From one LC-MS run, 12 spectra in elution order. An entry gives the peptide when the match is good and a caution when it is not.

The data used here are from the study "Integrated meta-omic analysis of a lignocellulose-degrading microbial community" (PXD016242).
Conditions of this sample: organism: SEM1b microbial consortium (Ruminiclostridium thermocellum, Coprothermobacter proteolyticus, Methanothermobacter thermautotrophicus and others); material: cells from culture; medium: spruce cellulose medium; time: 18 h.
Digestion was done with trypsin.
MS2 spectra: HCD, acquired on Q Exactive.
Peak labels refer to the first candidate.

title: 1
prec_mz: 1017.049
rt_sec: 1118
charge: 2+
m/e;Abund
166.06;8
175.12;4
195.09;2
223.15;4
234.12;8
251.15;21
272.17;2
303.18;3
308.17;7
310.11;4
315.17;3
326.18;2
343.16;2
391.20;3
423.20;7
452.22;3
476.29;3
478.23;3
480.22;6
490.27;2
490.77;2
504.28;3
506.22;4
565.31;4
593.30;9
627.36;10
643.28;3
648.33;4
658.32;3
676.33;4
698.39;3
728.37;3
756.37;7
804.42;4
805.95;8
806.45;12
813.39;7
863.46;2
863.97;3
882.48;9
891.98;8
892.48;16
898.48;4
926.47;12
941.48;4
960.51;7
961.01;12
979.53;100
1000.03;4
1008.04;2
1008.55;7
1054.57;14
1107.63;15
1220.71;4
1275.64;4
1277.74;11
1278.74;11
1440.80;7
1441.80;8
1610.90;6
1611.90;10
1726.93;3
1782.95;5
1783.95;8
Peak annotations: 175.12: y1 | 303.18: y3 | 627.36: y6 | 698.39: y7 | 882.48: y9 | 979.53: y10 | 490.27: y10++ | 1107.63: y11 | 1220.71: y12 | 1277.74: y13 | 1440.80: y14 | 1610.90: y16 | 805.95: y16++ | 863.46: y17++ | 1782.95: y18 | 891.98: y18++ | 960.51: y19++ | 251.15: b2 | 308.17: b3 | 423.20: b4 | 480.22: b5 | 593.30: b6 | 756.37: b7 | 813.39: b8 | 926.47: b9 | 1054.57: b10 | 1783.95: b18-H2O | 892.48: b18-H2O++ | 223.15: a2 | 452.22: a5 | 565.31: a6 | 728.37: a7 | 898.48: a9 | 1008.04: precursor-H2O++ | 195.09: int HG | 310.11: int HGN[Deamidated] | 343.16: int GN[Deamidated]GL | 391.20: int GLYG | 490.77: y10++ M+1 | 806.45: y16++ M+1 | 863.97: y17++ M+1 | 961.01: y19++ M+1 | 1278.74: y13 M+1 | 1441.80: y14 M+1 | 1611.90: y16 M+1
Suggested sequence: IHGN[Deamidated]GLYGLKPPSAPLNAGR
Reliability: 0.99
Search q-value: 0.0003
Taxon: Acetivibrio thermocellus

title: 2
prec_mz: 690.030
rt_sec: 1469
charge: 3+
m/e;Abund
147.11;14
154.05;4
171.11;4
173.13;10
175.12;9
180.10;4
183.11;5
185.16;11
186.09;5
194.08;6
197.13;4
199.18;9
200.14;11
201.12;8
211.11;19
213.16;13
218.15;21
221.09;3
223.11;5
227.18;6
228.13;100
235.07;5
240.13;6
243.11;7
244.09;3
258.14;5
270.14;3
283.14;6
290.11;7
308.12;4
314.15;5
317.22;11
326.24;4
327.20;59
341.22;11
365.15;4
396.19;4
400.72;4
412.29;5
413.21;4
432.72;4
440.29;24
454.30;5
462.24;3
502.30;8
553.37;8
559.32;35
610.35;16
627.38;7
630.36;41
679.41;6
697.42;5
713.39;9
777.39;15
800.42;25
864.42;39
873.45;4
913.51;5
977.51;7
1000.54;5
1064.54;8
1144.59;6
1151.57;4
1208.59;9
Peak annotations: 147.11: y1 | 228.13: b2 | 341.22: b3 | 713.39: b6 | 800.42: b7 | 400.72: b7++ | 211.11: b2-NH3 | 200.14: a2
Suggested sequence: NILDRTSNVKELDFM[Dioxidation]IK
Reliability: 0.30

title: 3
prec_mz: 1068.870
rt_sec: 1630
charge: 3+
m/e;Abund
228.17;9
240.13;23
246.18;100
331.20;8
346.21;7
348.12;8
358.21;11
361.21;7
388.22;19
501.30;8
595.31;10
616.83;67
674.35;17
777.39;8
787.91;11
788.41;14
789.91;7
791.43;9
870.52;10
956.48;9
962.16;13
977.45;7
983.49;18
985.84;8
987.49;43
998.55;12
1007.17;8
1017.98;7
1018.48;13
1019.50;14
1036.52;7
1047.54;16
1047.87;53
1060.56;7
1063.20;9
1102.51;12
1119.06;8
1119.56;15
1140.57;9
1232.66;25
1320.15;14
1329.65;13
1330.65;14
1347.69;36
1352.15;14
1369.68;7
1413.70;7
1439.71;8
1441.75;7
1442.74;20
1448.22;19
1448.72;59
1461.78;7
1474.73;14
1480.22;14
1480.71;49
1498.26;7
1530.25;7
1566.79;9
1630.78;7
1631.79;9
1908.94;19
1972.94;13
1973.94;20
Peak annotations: 246.18: y2 | 361.21: y3 | 595.31: y5 | 791.43: y7 | 1232.66: y11 | 616.83: y11++ | 1347.69: y12 | 674.35: y12++ | 787.91: y14++ | 870.52: b8 | 1630.78: b15 | 1972.94: b18 | 1480.22: b27++ | 228.17: y2-H2O | 1330.65: y12-NH3 | 240.13: b3-H2O | 1566.79: b15-CH4SO | 1908.94: b18-CH4SO | 1413.70: b26-H2O++ | 1047.54: precursor-CH4SO+++ | 1063.20: precursor-NH3+++ | 358.21: int PLF | 788.41: y14++ M+1 | 1047.87: precursor-CH4SO+++ M+1 | 1480.71: b27++ M+1 | 1631.79: b15 M+1 | 1973.94: b18 M+1
Suggested sequence: VSAPLFVRPETGM[Oxidation]NDNLN[Deamidated]GVERPVSFDVK
Reliability: 0.85
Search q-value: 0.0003
Taxon: Acetivibrio thermocellus

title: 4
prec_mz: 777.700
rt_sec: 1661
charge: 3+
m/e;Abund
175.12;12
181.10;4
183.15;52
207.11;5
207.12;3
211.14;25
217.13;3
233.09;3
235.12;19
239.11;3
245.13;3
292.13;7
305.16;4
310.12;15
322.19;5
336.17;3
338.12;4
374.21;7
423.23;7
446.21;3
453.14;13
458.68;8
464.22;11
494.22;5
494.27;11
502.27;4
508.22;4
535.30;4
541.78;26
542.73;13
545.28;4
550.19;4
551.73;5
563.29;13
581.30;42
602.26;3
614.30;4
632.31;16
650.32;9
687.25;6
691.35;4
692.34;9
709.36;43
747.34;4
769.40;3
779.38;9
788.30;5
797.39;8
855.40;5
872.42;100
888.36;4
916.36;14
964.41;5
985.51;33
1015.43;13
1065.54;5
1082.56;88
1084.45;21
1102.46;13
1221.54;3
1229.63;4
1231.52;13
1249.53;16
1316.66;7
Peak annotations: 175.12: y1 | 322.19: y2 | 423.23: y3 | 494.27: y4 | 581.30: y5 | 709.36: y6 | 872.42: y7 | 985.51: y8 | 1082.56: y9 | 541.78: y9++ | 1229.63: y10 | 1316.66: y11 | 338.12: b2 | 453.14: b3 | 550.19: b4 | 687.25: b5 | 788.30: b6 | 916.36: b8 | 458.68: b8++ | 1015.43: b9 | 508.22: b9++ | 1102.46: b10 | 551.73: b10++ | 1249.53: b11 | 305.16: y2-NH3 | 563.29: y5-H2O | 691.35: y6-H2O | 692.34: y6-NH3 | 855.40: y7-NH3 | 1065.54: y9-NH3 | 650.32: y11-NH3++ | 1084.45: b10-H2O | 542.73: b10-H2O++ | 1231.52: b11-H2O | 310.12: a2 | 888.36: a8 | 1221.54: a11 | 183.15: int PI-CO | 207.12: int PH-CO | 211.14: int PI | 217.13: int FP-CO | 235.12: int PH | 239.11: int HT | 245.13: int FP | 292.13: int YQ | 336.17: int PHT | 374.21: int PIY | 464.22: int PHTGA | 502.27: int PIYQ
Suggested sequence: C[Propionamide]YDPHTGAVSFPIYQSATFR
Reliability: 0.75

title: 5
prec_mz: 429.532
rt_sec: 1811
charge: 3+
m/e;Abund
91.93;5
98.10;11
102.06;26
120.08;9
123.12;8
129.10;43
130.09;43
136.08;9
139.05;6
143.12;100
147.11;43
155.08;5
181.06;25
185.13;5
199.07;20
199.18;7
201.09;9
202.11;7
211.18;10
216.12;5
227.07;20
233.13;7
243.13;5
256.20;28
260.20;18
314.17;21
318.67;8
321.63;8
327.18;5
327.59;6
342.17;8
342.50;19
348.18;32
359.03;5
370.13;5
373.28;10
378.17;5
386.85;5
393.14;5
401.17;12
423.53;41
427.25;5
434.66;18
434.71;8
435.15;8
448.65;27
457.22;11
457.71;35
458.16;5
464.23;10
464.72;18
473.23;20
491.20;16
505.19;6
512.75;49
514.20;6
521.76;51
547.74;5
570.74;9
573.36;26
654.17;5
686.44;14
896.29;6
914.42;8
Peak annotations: 147.11: y1 | 260.20: y2 | 373.28: y3 | 473.23: y7++ | 521.76: y8++ | 348.18: y8+++ | 505.19: b4 | 129.10: y1-H2O | 130.09: y1-NH3 | 464.23: y7-H2O++ | 464.72: y7-NH3++ | 512.75: y8-H2O++ | 227.07: b2-H2O | 654.17: b5-H2O | 896.29: b7-H2O | 102.06: a1 | 423.53: precursor-H2O+++ | 136.08: immonium Y
Suggested sequence: EDPYELELLK with a calcium ion in place of two protons (+37.947 Da); the site is not settled
Reliability: 0.90
Taxon: Acetivibrio thermocellus

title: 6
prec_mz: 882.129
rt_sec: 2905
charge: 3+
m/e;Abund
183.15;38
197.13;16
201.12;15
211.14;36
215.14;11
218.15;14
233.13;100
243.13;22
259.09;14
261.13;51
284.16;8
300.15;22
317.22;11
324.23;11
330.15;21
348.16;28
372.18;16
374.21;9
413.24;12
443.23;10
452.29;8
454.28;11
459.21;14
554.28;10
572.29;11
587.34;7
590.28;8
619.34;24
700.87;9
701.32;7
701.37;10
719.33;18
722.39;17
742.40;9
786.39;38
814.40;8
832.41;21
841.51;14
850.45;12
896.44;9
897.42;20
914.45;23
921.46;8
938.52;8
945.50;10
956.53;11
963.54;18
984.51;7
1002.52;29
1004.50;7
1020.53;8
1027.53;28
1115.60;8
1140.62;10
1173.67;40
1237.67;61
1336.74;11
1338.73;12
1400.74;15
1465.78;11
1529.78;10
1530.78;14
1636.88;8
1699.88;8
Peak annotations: -
Suggested sequence: unassigned

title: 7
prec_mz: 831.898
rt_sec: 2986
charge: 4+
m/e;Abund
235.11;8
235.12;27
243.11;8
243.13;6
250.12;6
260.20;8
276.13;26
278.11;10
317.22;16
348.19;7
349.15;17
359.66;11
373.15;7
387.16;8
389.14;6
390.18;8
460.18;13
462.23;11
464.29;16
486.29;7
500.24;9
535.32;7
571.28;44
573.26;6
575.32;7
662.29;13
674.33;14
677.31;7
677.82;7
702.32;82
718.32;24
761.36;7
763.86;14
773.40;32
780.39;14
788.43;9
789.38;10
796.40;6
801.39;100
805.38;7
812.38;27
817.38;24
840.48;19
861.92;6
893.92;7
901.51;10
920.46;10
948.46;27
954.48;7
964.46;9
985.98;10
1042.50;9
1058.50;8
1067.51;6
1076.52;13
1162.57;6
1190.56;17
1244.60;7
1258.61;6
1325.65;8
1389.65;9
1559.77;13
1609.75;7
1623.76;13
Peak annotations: 260.20: y2 | 317.22: y3 | 464.29: y4 | 535.32: y5 | 796.40: y7 | 1058.50: y9 | 1258.61: y11 | 1389.65: y12 | 763.86: y13++ | 1623.76: y14 | 812.38: y14++ | 893.92: y15++ | 985.98: y17++ | 1067.51: y18++ | 387.16: b3 | 500.24: b4 | 571.28: b5 | 702.32: b6 | 801.39: b7 | 948.46: b8 | 1076.52: b9 | 1190.56: b10 | 677.31: b11++ | 1325.65: y12-CH4SO | 1559.77: y14-CH4SO | 780.39: y14-CH4SO++ | 861.92: y15-CH4SO++ | 674.33: a6 | 773.40: a7 | 920.46: a8 | 1162.57: a10 | 235.11: int YA | 235.12: int PH | 243.11: int QN | 250.12: int NY-CO | 276.13: int FQ | 278.11: int NY | 348.19: int YAL | 349.15: int NYA | 390.18: int FQN | 462.23: int NYAL | 677.82: b11++ M+1
Suggested sequence: DRDIAMVFQNYALYPHMTVFDNM[Oxidation]AFGLK isolated at M+1
Reliability: 0.95
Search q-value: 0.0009
Taxon: Thermoclostridium stercorarium

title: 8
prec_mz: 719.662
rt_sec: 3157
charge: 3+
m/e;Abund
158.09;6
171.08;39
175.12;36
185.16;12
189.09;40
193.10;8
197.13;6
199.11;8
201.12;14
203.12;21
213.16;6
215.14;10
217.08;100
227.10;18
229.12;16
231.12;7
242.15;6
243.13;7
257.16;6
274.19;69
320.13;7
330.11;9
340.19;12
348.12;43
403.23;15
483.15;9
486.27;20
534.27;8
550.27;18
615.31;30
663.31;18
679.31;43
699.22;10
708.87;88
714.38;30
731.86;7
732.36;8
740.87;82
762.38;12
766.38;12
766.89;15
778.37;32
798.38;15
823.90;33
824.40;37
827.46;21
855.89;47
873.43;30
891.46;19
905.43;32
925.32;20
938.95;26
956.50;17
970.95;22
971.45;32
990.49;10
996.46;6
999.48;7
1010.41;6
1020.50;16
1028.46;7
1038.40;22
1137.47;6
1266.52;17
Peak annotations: 175.12: y1 | 274.19: y2 | 403.23: y3 | 550.27: y4 | 679.31: y5 | 778.37: y6 | 891.46: y7 | 1020.50: y8 | 740.87: y12++ | 798.38: y13++ | 855.89: y14++ | 905.43: y15++ | 970.95: y16++ | 1028.46: y17++ | 217.08: b2 | 348.12: b3 | 925.32: b8 | 1038.40: b9 | 1137.47: b10 | 1266.52: b11 | 158.09: y1-NH3 | 257.16: y2-NH3 | 486.27: y4-CH4SO | 615.31: y5-CH4SO | 714.38: y6-CH4SO | 827.46: y7-CH4SO | 956.50: y8-CH4SO | 708.87: y12-CH4SO++ | 731.86: y12-H2O++ | 766.38: y13-CH4SO++ | 823.90: y14-CH4SO++ | 873.43: y15-CH4SO++ | 938.95: y16-CH4SO++ | 996.46: y17-CH4SO++ | 330.11: b3-H2O | 189.09: a2 | 320.13: a3 | 1010.41: a9 | 185.16: int LV-CO | 201.12: int VE-CO | 203.12: int MV-CO | 213.16: int LV | 215.14: int EL-CO | 229.12: int VE | 231.12: int MV | 243.13: int EL | 732.36: y12-H2O++ M+1 | 766.89: y13-CH4SO++ M+1 | 824.40: y14-CH4SO++ M+1 | 971.45: y16++ M+1
Suggested sequence: TDMVDDPELVELVEM[Oxidation]EVR with a sodium ion in place of a proton (+21.982 Da); the site is not settled
Reliability: 0.90
Taxon: Coprothermobacter proteolyticus

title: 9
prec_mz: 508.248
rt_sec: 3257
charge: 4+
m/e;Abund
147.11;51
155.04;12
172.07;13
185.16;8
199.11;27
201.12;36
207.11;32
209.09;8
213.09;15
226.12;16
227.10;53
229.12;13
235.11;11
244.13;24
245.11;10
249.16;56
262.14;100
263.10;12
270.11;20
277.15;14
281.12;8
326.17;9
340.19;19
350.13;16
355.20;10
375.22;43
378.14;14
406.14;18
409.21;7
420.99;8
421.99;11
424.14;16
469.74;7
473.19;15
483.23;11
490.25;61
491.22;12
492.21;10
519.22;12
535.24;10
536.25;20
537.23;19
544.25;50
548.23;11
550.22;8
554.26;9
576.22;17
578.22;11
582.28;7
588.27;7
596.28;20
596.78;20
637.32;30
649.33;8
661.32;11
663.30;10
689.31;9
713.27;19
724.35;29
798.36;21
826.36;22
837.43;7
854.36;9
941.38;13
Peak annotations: 147.11: y1 | 262.14: y2 | 375.22: y3 | 490.25: y4 | 637.32: y5 | 724.35: y6 | 837.43: y7 | 172.07: b2 | 578.22: b6 | 854.36: b8 | 244.13: y2-H2O | 245.11: y2-NH3 | 155.04: b2-NH3 | 550.22: a6 | 340.19: int LPE | 350.13: int SFD | 689.31: int PELSFD
Suggested sequence: GNGPDLIYLPELSFDIDK and an aluminium ion in place of three protons (+23.958 Da), position not fixed by the fragments
Reliability: 0.90
Taxon: Acetivibrio thermocellus

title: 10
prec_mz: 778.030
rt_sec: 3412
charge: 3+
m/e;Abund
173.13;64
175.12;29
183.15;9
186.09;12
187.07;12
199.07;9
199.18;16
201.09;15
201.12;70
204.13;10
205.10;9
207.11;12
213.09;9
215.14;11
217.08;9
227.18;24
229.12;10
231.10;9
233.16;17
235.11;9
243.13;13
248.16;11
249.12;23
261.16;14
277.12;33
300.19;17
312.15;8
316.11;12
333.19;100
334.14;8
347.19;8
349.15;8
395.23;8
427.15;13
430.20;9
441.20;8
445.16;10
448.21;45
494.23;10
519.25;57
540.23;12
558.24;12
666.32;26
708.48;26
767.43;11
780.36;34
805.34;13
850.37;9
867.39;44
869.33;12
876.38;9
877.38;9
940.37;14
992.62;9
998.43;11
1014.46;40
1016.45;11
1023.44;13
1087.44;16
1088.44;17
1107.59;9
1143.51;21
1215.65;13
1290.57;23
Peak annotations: 347.19: y3 | 494.23: y4 | 940.37: y8 | 1087.44: y9 | 316.11: b3 | 445.16: b4 | 558.24: b5 | 805.34: y7-CH4SO | 876.38: y8-CH4SO | 1023.44: y9-CH4SO | 427.15: b4-H2O | 540.23: b5-H2O | 998.43: b9-H2O | 217.08: a2 | 877.38: y8-CH4SO M+1 | 1088.44: y9 M+1
Suggested sequence: EDAEILDTELIFADMEM[Oxidation]AEK isolated at M+3
Reliability: 0.85
Lower-ranked matches: EDAEILDTELIFADM[Oxidation]EMAEK isolated at M+3 (0.05)
Localization is not certain.
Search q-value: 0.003
Taxon: Coprothermobacter proteolyticus

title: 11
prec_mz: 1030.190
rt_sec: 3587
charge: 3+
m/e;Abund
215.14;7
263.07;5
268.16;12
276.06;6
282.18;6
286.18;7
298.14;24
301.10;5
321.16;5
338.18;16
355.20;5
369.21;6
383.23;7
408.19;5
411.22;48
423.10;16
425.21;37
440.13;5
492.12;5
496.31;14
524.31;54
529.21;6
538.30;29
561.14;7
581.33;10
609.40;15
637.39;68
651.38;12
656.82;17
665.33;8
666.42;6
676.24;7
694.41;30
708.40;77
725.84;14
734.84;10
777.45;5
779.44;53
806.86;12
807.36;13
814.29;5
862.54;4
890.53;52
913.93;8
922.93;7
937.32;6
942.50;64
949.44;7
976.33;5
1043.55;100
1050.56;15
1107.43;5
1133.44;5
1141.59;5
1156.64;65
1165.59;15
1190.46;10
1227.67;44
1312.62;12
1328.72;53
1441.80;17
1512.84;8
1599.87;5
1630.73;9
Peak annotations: 338.18: y2 | 282.18: b3 | 411.22: b4 | 524.31: b5 | 637.39: b6 | 694.41: b7 | 890.53: b9 | 1050.56: b10 | 1165.59: b11 | 1312.62: b12 | 1630.73: b15 | 321.16: y2-NH3 | 383.23: a4 | 496.31: a5 | 609.40: a6 | 666.42: a7 | 862.54: a9 | 268.16: int LGP | 286.18: int ALT | 298.14: int PAE | 423.10: int C[Carbamidomethyl]DM[Oxidation] | 581.33: int PAELLG
Suggested sequence: LPAELLGPVC[Carbamidomethyl]DM[Oxidation]C[Carbamidomethyl]SALTAITYAGILTYR isolated at M+3
Reliability: 0.70
Lower-ranked matches: PLAELLGPVC[Carbamidomethyl]DM[Oxidation]C[Carbamidomethyl]SALTAITYAGILTYR isolated at M+3 (0.20)
The order of two neighbouring residues is in doubt.

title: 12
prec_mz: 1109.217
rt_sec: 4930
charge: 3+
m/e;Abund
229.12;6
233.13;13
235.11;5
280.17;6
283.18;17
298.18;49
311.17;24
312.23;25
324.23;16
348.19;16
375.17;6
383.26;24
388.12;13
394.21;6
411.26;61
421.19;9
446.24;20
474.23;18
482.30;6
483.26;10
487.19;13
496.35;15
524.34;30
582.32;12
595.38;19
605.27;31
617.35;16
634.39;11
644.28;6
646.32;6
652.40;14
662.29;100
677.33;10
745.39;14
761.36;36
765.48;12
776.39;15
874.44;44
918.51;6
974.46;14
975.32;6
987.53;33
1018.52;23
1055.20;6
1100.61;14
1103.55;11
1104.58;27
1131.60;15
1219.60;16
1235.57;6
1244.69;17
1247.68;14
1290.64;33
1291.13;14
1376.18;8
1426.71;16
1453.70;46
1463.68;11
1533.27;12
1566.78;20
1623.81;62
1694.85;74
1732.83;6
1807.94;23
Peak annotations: 421.19: y4 | 605.27: y6 | 662.29: y7 | 761.36: y8 | 874.44: y9 | 987.53: y10 | 1100.61: y11 | 1247.68: y12 | 1291.13: y23++ | 1376.18: y25++ | 1426.71: y26++ | 375.17: b4 | 474.23: b5 | 646.32: b7 | 745.39: b8 | 974.46: b10 | 644.28: y7-H2O | 233.13: a2 | 446.24: a5 | 311.17: int PGGV | 383.26: int ILVG | 483.26: int PGGVTA
Suggested sequence: YPGGVTAVNDFN[Deamidated]LDIEDKEFIILVGPSGC[Carbamidomethyl]GK
Reliability: 0.25